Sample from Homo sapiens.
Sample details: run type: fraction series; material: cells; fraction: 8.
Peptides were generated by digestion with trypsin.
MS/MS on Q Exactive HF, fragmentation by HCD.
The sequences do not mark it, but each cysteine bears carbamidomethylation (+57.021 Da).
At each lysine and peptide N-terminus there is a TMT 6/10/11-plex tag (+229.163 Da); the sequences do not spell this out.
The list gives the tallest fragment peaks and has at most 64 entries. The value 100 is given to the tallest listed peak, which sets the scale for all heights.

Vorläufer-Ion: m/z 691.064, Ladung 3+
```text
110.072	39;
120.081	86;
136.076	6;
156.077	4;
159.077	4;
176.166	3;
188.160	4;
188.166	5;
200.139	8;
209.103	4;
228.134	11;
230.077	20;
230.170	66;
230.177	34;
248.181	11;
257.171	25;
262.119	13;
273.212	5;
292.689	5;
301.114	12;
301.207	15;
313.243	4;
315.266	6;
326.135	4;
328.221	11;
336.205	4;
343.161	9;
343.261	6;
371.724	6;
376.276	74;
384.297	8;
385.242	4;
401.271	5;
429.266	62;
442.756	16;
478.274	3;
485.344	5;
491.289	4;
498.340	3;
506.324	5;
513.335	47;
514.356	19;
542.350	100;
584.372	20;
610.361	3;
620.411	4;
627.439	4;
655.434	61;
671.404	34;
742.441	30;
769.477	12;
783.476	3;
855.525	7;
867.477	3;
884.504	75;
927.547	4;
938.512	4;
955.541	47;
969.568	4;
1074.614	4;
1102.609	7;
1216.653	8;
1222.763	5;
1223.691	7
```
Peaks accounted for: 110.07 (Imm-H), 120.08 (Imm-F), 159.08 (internal AS), 200.14 (internal IN-CO), 209.10 (internal AH), 228.13 (internal IN), 230.08 (internal ND), 230.17 (intact tag), 257.17 (y2²⁺), 262.12 (internal FN), 273.21 (a1), 292.69 (y3²⁺), 301.11 (internal NDA), 301.21 (b1), 336.21 (y4²⁺), 343.16 (internal IND), 371.72 (y5²⁺), 376.28 (y1), 401.27 (a2), 429.27 (b2), 513.34 (y2), 514.36 (a3), 542.35 (b3), 584.37 (y3), 627.44 (a4), 655.43 (b4), 671.40 (y4), 742.44 (y5), 769.48 (b5), 855.53 (y6), 867.48 (b6-NH3), 884.50 (b6), 927.55 (a7), 938.51 (b7-NH3), 955.54 (b7), 969.57 (y7), 1074.61 (a8), 1102.61 (b8), 1216.65 (b9)
Sequence: AQIINDAFNLASAHK (0.99)
Molecular formula: C87[13C]8H153N23[15N]2O26 | Theoretical neutral mass: 2070.1628 Da | Bond coverage: 14 of 14 | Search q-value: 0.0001 | From protein: Aminopeptidase N (ANPEP, P15144) | Neutral mass: 2070.170 Da | Residues the ladder does not order: none